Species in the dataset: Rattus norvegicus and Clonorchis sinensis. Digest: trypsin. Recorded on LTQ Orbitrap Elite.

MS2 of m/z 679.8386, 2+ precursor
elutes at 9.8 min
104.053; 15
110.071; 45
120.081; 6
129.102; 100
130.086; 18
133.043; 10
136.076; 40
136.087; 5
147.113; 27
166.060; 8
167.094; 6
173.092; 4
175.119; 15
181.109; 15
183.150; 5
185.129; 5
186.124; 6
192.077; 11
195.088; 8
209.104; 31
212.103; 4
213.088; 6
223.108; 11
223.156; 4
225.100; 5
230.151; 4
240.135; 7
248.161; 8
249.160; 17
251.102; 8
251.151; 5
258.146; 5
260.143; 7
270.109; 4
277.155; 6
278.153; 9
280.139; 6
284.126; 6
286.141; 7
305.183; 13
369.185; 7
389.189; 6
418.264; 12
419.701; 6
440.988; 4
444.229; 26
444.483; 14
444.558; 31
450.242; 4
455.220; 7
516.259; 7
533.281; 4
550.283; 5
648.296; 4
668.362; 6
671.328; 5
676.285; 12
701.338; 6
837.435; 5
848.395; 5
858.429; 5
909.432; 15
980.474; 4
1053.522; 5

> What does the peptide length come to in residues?
It has 12 residues.

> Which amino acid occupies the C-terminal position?
Lysine, symbol K.

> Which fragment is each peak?
147.11 -> y1, 278.15 -> y2, 450.24 -> y4, 209.10 -> b2, 280.14 -> b3, 550.28 -> b5, 909.43 -> b8, 455.22 -> b8++, 980.47 -> b9, 129.10 -> y1-H2O, 130.09 -> y1-NH3, 260.14 -> y2-H2O, 389.19 -> b7-NH3++, 181.11 -> a2, 671.33 -> p-NH3++, 284.13 -> int PDA, 516.26 -> int RFPD, 104.05 -> immonium M, 110.07 -> immonium H, 120.08 -> immonium F

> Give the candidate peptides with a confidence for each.
1. AHANRFPDATMK (prob. 0.99)

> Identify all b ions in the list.
b2, b3, b5, b8 and b9.

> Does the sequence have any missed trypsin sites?
Number missed: 1, directly after R5.